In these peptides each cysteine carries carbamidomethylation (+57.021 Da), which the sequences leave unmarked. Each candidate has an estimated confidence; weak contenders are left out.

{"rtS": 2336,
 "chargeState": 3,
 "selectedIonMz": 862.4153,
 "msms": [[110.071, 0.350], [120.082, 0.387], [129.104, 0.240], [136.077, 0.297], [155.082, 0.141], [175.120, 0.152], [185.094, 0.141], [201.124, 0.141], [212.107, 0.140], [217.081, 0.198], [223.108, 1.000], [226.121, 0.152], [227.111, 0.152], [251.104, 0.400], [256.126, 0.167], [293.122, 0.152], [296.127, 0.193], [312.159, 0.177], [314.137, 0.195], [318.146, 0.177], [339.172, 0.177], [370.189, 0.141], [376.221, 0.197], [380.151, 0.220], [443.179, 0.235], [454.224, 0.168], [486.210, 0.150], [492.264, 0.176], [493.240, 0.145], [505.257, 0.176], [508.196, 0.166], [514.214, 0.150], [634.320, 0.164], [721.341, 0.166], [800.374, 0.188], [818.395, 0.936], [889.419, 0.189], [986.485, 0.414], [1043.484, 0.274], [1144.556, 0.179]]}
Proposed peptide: SYEAGVDTLTFSAVTGPAPSEEAGTK
Estimated confidence: 0.90
PTMs: none; Monoisotopic mass: 2584.2181 Da; Mass error: +2.3 ppm; Intensity explained: 66%; Backbone bonds with an ion: 8 of 25; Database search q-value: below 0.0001
Matched peaks: 120.08 (immonium F); 129.10 (y(1)-H2O+); 136.08 (immonium Y); 155.08 (GP internal); 185.09 (PS internal); 201.12 (VT internal); 217.08 (DT internal); 223.11 (a(2)+); 226.12 (GPA internal); 251.10 (b(2)+); 296.13 (PSE-H2O internal); 314.14 (PSE internal); 376.22 (y(4)+); 380.15 (b(3)+); 443.18 (PSEE internal); 514.21 (PSEEA internal); 721.34 (y(7)+); 800.37 (y(8)-H2O+); 818.40 (y(8)+); 889.42 (y(9)+); 986.49 (y(10)+); 1144.56 (y(12)+)

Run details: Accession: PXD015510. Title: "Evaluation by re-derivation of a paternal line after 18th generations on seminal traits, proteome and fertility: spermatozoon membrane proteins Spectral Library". Organism of origin: Oryctolagus cuniculus cuniculus. The sample: strain: paternal line R; material: spermatozoa. The peptides result from digestion with trypsin. Note that the instrument was TripleTOF 5600.